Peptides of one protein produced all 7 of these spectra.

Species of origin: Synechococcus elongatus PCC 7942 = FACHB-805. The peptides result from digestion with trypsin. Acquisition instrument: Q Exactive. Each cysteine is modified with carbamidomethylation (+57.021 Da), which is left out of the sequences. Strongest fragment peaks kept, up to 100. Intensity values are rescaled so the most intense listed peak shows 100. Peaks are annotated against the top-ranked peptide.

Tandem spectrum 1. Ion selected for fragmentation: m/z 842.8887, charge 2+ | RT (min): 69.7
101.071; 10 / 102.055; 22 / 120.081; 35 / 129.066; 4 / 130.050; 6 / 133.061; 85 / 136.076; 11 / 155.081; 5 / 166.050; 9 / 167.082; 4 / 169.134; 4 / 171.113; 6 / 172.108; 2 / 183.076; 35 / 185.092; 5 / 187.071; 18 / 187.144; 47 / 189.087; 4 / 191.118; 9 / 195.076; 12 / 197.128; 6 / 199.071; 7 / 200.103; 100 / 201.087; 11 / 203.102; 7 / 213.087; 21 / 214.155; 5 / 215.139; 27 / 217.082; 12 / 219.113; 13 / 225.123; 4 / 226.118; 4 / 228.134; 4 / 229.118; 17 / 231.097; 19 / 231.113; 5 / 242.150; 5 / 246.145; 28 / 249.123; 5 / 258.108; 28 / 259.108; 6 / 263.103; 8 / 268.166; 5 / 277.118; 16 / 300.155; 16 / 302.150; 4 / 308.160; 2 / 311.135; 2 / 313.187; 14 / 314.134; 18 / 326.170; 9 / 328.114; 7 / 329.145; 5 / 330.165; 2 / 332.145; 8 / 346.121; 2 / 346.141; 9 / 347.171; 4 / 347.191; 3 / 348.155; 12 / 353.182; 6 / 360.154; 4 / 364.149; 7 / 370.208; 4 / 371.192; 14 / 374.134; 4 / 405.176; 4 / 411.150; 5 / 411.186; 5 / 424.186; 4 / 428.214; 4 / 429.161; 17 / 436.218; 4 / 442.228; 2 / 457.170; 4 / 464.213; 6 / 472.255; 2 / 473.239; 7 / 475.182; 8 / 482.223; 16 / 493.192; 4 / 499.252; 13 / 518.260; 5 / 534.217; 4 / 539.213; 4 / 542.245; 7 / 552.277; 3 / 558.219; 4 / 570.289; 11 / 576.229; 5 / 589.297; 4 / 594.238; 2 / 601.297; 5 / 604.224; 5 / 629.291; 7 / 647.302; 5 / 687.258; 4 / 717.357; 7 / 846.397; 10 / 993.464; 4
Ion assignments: 200.103 is b2, 133.061 is y1, 183.076 is b2-17, 120.081 is immonium F, 258.108 is int. GEA, 246.145 is y2, 102.055 is immonium E, 314.134 is int. TET-18, 229.118 is y2-17, 300.155 is int. LGE, 482.223 is b5-17, 371.192 is int. LGEA, 313.187 is b3, 499.252 is b5, 348.155 is int. EAF, 570.289 is b6, 101.071 is immonium Q, 846.397 is b8, 346.141 is int. FDT-18, 332.145 is int. TET, 717.357 is b7, 328.114 is int. DTE-18, 364.149 is int. FDT, 353.182 is b4-17, 405.176 is int. GEAF, 493.192 is int. EFDT, 539.213 is int. FEFD, 424.186 is int. FEF, 428.214 is int. QLGE, 993.464 is b9, 228.134 is y2-18, 370.208 is b4, 552.277 is b6-18, 347.191 is y3, 346.121 is int. DTE, 172.108 is a2, 330.165 is y3-17
Match: AQLGEAFEFDTETLN (confidence 0.99)

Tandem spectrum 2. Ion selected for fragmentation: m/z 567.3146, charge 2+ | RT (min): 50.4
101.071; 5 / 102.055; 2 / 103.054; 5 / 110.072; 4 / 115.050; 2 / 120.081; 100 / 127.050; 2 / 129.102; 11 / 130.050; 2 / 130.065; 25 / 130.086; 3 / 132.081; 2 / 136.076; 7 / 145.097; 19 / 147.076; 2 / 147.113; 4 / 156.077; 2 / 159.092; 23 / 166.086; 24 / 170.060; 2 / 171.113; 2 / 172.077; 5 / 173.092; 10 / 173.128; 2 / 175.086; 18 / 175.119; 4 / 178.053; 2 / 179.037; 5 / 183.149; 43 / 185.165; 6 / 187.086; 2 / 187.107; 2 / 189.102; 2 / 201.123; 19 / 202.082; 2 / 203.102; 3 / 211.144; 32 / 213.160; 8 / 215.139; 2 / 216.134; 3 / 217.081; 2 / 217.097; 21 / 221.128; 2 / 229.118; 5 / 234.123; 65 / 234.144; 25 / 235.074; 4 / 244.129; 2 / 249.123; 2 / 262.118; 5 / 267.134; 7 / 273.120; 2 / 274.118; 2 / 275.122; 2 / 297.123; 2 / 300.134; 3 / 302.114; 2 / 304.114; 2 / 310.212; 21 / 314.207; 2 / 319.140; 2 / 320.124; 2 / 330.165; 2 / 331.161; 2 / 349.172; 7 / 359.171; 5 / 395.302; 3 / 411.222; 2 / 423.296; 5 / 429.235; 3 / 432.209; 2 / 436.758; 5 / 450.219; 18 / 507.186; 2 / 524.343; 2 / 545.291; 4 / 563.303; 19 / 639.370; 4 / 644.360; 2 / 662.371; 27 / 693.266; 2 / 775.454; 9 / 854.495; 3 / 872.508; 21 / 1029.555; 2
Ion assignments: 120.081 is immonium F, 234.123 is a2, 183.149 is int. PI-28, 211.144 is int. PI, 662.371 is y6, 234.144 is y2, 872.508 is y8, 310.212 is int. PIV, 563.303 is y5, 450.219 is y4, 129.102 is y1-18, 775.454 is y7, 213.160 is int. IV, 349.172 is y3, 185.165 is int. IV-28, 359.171 is b3, 262.118 is b2, 423.296 is int. PIVL, 436.758 is y8^2, 147.113 is y1, 545.291 is y5-18, 639.370 is int. PIVLTD, 216.134 is y2-18, 130.086 is y1-17, 854.495 is y8-18, 429.235 is int. VLTD, 644.360 is y6-18, 215.139 is int. LT, 331.161 is y3-18, 217.081 is int. TD, 314.207 is int. VLT, 432.209 is y4-18, 524.343 is int. PIVLT, 304.114 is int. TDS, 330.165 is int. LTD
Match: NFPIVLTDSK (confidence 0.99)

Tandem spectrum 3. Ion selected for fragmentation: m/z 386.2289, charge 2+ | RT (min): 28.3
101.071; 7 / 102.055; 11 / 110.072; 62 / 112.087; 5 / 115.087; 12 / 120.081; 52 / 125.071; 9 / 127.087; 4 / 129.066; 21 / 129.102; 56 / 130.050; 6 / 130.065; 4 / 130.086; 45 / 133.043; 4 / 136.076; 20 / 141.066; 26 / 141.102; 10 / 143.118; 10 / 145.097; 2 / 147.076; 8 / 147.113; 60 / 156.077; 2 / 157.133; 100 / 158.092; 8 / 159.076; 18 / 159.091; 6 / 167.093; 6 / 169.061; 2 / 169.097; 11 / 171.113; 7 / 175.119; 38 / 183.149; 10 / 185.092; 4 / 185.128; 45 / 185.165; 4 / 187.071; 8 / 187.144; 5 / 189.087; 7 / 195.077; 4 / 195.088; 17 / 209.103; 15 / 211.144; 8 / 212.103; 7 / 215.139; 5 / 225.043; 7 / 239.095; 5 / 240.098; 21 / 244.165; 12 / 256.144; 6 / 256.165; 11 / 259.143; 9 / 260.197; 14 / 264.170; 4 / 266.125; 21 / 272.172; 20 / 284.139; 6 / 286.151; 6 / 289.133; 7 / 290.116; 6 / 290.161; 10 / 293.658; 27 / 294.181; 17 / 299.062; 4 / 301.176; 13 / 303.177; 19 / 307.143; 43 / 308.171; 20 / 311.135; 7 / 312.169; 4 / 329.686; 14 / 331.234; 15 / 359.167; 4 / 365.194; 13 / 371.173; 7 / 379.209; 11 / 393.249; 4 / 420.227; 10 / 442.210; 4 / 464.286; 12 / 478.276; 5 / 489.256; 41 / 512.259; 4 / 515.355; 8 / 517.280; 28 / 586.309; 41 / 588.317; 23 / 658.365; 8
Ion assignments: 110.072 is immonium H, 147.113 is y1, 129.102 is y1-18, 120.081 is immonium F, 130.086 is y1-17, 266.125 is int. GHA, 308.171 is b3, 294.181 is y2, 329.686 is y6^2, 365.194 is int. GHAV, 301.176 is y5^2, 464.286 is y4, 379.209 is b4, 143.118 is a2, 290.161 is b3-18, 658.365 is y6, 171.113 is b2, 478.276 is b5, 393.249 is y3
Match: LGHAVFK (confidence 0.99)

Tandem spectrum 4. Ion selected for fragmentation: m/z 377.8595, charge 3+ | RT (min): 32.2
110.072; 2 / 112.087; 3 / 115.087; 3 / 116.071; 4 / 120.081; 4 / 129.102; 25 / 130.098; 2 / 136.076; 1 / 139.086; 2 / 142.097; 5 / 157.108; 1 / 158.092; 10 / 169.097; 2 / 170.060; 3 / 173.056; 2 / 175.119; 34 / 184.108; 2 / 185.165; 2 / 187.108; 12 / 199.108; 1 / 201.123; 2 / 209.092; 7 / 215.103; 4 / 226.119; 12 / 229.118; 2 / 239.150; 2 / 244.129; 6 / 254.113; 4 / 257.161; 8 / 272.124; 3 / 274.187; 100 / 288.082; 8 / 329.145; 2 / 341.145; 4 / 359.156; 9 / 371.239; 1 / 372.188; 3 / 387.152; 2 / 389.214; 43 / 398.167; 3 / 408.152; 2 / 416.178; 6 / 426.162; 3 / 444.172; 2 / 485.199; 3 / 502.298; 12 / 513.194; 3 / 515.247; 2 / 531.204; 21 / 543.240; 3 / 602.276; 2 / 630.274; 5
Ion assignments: 274.187 is y2, 389.214 is y3, 175.119 is y1, 531.204 is b5, 226.119 is b2-18, 502.298 is y4, 187.108 is int. DV-28, 158.092 is y1-17, 359.156 is b3, 288.082 is int. N(+0.98)GD, 257.161 is y2-17, 244.129 is b2, 416.178 is b4, 630.274 is b6, 341.145 is b3-18, 215.103 is int. DV, 112.087 is immonium R-17, 398.167 is b4-18, 513.194 is b5-18, 272.124 is int. GDV, 229.118 is int. LD, 602.276 is a6, 387.152 is int. N(+0.98)GDV, 173.056 is int. N(+0.98)G, 201.123 is int. LD-28, 157.108 is y1-18
Match: DKN(+0.98)GDVLDVR (confidence 0.99)

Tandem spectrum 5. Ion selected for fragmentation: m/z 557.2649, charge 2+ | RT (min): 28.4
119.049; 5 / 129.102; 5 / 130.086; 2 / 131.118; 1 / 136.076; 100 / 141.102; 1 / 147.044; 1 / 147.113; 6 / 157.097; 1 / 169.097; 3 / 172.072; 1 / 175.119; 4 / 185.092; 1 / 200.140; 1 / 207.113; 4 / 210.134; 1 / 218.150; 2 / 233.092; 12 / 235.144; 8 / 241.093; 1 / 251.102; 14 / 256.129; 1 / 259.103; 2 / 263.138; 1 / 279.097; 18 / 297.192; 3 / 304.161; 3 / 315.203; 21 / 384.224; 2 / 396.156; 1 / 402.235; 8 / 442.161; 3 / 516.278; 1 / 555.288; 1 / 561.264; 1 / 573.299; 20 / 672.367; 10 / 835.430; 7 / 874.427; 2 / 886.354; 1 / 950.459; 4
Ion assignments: 136.076 is immonium Y, 315.203 is y3, 573.299 is y6, 279.097 is b2, 251.102 is a2, 672.367 is y7, 402.235 is y4, 235.144 is int. YV-28, 835.430 is y8, 147.113 is y1, 129.102 is y1-18, 950.459 is y9, 297.192 is y3-18, 169.097 is int. PA, 442.161 is b3, 218.150 is y2, 259.103 is int. GNS, 130.086 is y1-17, 384.224 is y4-18, 185.092 is int. SP, 263.138 is int. YV, 172.072 is int. GN, 516.278 is y5, 157.097 is int. VG, 141.102 is int. PA-28, 241.093 is int. GNS-18, 256.129 is int. SPA, 555.288 is y6-18, 200.140 is y2-18
Match: YDYVGNSPAK (confidence 0.99)

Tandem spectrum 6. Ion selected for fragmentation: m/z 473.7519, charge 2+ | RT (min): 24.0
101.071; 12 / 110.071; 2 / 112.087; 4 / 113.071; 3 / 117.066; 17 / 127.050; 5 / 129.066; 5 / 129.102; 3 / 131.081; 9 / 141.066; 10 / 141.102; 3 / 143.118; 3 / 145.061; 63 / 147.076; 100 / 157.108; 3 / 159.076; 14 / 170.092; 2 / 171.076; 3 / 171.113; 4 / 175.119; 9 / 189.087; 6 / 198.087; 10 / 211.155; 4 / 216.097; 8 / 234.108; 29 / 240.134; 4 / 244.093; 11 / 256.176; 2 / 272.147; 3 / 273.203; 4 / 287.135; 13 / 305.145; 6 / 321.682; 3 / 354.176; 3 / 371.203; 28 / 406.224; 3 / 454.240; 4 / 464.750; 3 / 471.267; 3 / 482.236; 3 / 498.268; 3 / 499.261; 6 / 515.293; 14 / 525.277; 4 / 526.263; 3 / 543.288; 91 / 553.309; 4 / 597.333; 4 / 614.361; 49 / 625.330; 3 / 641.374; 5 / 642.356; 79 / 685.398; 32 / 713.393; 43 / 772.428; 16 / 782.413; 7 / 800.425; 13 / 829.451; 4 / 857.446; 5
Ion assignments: 147.076 is y2, 543.288 is b5, 642.356 is b6, 145.061 is int. SG, 614.361 is a6, 713.393 is b7, 685.398 is a7, 234.108 is y3, 371.203 is b3, 117.066 is int. SG-28, 772.428 is a8, 515.293 is a5, 159.076 is int. AS, 287.135 is y4-18, 800.425 is b8, 141.066 is int. AS-18, 131.081 is int. AS-28, 216.097 is y3-18, 782.413 is b8-18, 305.145 is y4, 857.446 is b9, 127.050 is int. SG-18, 129.066 is y2-18, 525.277 is b5-18, 829.451 is a9, 112.087 is immonium R-17, 171.113 is int. AV, 454.240 is b4-18, 464.750 is precursor-18^2, 625.330 is b6-17, 354.176 is b3-17, 526.263 is b5-17, 321.682 is b6^2, 272.147 is b5^2, 143.118 is int. AV-28, 256.176 is b2
Match: RVDTAVASGA (confidence 0.99)

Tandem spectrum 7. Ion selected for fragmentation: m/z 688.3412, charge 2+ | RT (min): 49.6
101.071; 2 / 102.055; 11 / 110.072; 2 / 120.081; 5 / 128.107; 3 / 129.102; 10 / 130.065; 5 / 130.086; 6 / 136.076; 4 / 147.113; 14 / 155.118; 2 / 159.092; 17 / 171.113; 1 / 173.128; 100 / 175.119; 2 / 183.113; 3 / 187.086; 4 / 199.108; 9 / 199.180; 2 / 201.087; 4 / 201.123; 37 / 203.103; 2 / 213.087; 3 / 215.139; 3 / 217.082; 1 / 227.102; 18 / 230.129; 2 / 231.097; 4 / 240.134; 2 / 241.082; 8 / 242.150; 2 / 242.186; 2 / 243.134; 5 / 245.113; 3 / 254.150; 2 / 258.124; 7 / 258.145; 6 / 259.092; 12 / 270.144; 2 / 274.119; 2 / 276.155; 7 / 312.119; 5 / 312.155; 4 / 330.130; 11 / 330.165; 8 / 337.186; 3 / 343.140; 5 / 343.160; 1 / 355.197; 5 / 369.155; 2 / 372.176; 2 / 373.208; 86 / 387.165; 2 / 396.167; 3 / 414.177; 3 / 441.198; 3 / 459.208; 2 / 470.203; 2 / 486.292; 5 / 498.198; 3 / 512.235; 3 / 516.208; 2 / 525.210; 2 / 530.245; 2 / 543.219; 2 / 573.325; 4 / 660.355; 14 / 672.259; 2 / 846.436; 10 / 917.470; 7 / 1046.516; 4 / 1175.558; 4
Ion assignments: 173.128 is a2, 373.208 is y3, 201.123 is b2, 227.102 is int. PE, 159.092 is immonium W, 147.113 is y1, 660.355 is y6, 259.092 is int. EE, 330.130 is int. EEA, 102.055 is immonium E, 846.436 is y7, 129.102 is y1-18, 199.108 is int. PE-28, 330.165 is b3, 241.082 is int. EE-18, 276.155 is y2, 917.470 is y8, 258.124 is int. AW, 258.145 is y2-18, 130.086 is y1-17, 355.197 is y3-18, 243.134 is int. LE, 486.292 is y4, 312.119 is int. EEA-18, 573.325 is y5, 1046.516 is y9, 312.155 is b3-18, 1175.558 is y10, 231.097 is int. EE-28, 201.087 is int. EA, 215.139 is int. LE-28, 441.198 is b4-18, 512.235 is b5-18, 183.113 is b2-18, 372.176 is int. LEE, 274.119 is int. WS, 459.208 is b4, 230.129 is int. AW-28, 530.245 is b5, 516.208 is int. EEAW, 369.155 is int. EAW-18, 387.165 is int. EAW
Match: SLEEAWSSIPEK (confidence 0.99)

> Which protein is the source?
Photosystem II CP47 reaction center protein (psbB, P31094).

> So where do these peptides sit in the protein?
RVDTAVASGA (287-296), SLEEAWSSIPEK (297-308), YDYVGNSPAK (312-321), LGHAVFK (341-347), DKNGDVLDVR (348-357), NFPIVLTDSK (365-374), AQLGEAFEFDTETLN (424-438).

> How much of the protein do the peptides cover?
They cover 15% of the protein, 74 of its 508 residues.